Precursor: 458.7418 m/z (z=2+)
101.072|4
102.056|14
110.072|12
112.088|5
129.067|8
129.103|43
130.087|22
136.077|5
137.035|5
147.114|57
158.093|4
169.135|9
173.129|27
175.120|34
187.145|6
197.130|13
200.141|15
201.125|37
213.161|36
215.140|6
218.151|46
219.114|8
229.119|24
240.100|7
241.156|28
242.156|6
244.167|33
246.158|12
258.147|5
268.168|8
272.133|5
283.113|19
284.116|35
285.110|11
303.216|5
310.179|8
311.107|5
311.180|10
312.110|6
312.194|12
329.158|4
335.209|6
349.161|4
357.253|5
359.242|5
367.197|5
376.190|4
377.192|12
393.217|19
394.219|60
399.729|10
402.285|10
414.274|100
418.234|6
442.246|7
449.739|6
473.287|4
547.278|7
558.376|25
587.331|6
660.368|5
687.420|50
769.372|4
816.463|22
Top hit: QQIEAAEK [90%]
Mods: none
Precursor error: +3.1 ppm
Matched intensity: 17%
Cleavages seen: 4 of 7
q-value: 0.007
Source protein: Small VCP/p97-interacting protein (101744609, A0A8R2AML0)
Precursor neutral mass: 915.469 Da
Ion assignments:
  101.072 a1
  102.056 imm E
  129.103 y1-H2O
  130.087 y1-NH3
  147.114 y1
  240.100 b2-NH3
  258.147 y2-H2O
  418.234 y4
  449.739 prec-H2O(2+)
  547.278 y5
  660.368 y6

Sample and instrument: Sample origin: Bombyx mori. Experimental condition: material: whole animal; time: egg, freshly laid (white); stage: egg. Proteins were subjected to digestion with trypsin. Acquisition details: instrument Orbitrap Exploris 480, fragmentation HCD.